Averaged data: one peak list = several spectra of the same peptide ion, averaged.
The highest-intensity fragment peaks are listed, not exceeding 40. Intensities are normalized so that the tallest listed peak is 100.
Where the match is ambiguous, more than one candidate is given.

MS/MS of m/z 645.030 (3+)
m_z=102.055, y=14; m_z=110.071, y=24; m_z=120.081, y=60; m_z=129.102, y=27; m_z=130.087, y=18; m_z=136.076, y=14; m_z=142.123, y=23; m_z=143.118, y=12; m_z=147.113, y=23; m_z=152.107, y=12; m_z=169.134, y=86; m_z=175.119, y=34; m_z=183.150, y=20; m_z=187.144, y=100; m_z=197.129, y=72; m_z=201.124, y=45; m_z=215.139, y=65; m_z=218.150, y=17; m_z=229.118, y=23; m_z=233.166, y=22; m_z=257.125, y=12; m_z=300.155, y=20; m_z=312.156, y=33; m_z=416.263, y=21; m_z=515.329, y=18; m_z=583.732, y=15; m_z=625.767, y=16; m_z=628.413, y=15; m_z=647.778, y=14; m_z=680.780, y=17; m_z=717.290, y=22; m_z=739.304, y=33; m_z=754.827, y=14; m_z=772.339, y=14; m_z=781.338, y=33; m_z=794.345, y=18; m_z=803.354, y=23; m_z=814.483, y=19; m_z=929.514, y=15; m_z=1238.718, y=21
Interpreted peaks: {"y1 +R": 175.119, "y4 +GAL": 416.263, "y5 +V": 515.329, "y6 +L": 628.413, "y8 +GE": 814.483, "y9 +D": 929.514, "y12 +PVL": 1238.718, "b2 +DL": 229.118, "b3 +A": 300.155, "a2": 201.124, "internal-AAN": 257.125, "immonium E": 102.055}
Best match: DLAANPIPVLDGELVGALR
Confidence in the match: confident
Alternatives: nothing close
Theoretical neutral mass: 1932.0680 Da | Cleavages seen: 9 of 18 | Source protein: FMN-dependent NADH:quinone oxidoreductase (azoR, P41407) | Location: 42-60 | Organism: Escherichia coli

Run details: Sampled organism(s): Escherichia coli. The spectra were recorded with HCD fragmentation.